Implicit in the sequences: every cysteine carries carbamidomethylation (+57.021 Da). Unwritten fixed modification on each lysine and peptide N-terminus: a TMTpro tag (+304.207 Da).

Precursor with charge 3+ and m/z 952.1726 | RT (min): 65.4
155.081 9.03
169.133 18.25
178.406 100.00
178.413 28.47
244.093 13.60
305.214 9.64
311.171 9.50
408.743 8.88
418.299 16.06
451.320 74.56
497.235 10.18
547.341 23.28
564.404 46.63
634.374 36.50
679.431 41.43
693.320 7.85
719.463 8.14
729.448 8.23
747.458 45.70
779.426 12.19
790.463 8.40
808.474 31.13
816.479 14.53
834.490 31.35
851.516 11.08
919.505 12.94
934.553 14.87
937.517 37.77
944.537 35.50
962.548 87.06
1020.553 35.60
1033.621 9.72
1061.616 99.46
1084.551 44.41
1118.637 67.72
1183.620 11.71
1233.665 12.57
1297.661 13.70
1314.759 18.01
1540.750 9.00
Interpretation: LESLSQVGPVNENVM[+15.9949]EEDLK (very strong)
Formula: C110[13C]14H206N26[15N]4O43S | Explained intensity: 83% | Bonds covered: 17 of 19 | Source protein: Zinc finger protein 638 (ZNF638, Q14966) | Position in protein: 1821-1840 | Stretches of unproven order: P9-V10, N11-E12
Ions assigned:
155.081 9.03 <internal-GP>
169.133 18.25 <?>
178.406 100.00 <?>
178.413 28.47 <?>
244.093 13.60 <internal-NE>
305.214 9.64 <cleaved tag>
311.171 9.50 <internal-PVN>
408.743 8.88 <?>
418.299 16.06 <b1>
451.320 74.56 <y1>
497.235 10.18 <?>
547.341 23.28 <b2>
564.404 46.63 <y2>
634.374 36.50 <b3>
679.431 41.43 <y3>
693.320 7.85 <?>
719.463 8.14 <a4>
729.448 8.23 <b4-H2O>
747.458 45.70 <b4>
779.426 12.19 <?>
790.463 8.40 <y4-H2O>
808.474 31.13 <y4>
816.479 14.53 <b5-H2O>
834.490 31.35 <b5>
851.516 11.08 <?>
919.505 12.94 <y5-H2O>
934.553 14.87 <a6>
937.517 37.77 <y5>
944.537 35.50 <b6-H2O>
962.548 87.06 <b6>
1020.553 35.60 <y6-CH4SO>
1033.621 9.72 <a7>
1061.616 99.46 <b7>
1084.551 44.41 <y6>
1118.637 67.72 <b8>
1183.620 11.71 <y7>
1233.665 12.57 <y8-CH4SO>
1297.661 13.70 <y8>
1314.759 18.01 <b10>
1540.750 9.00 <y10>

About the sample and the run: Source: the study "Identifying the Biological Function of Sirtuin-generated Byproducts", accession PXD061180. The sample analysed here came from Homo sapiens. Digestion enzyme: trypsin. Mass spectrometer: Orbitrap Fusion Lumos. Fragmentation method: HCD.